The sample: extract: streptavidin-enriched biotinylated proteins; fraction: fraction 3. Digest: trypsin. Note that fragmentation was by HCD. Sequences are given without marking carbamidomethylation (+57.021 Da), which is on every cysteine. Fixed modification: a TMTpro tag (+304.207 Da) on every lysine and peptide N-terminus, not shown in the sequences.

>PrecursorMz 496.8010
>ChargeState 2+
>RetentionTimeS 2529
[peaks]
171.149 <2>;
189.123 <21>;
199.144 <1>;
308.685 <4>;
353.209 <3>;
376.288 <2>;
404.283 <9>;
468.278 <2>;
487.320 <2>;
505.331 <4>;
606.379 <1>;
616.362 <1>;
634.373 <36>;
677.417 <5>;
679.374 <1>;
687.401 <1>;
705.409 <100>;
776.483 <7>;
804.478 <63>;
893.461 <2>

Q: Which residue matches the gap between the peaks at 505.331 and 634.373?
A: The distance between the peaks is 129.042, which fits the residue mass of glutamate (E), 129.043.

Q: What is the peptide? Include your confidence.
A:
#1 VTEAVVA (confidence 98%)

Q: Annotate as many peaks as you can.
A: int(VV-CO) (171.15), y2 (189.12), int(VV) (199.14), a1 (376.29), b1 (404.28), b2-H2O (487.32), b2 (505.33), a3 (606.38), b3-H2O (616.36), b3 (634.37), a4 (677.42), b4-H2O (687.40), b4 (705.41), a5 (776.48), b5 (804.48)

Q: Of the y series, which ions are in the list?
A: y2.

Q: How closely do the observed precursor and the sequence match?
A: A theoretical m/z of 496.8010 puts the error at 0.0 ppm.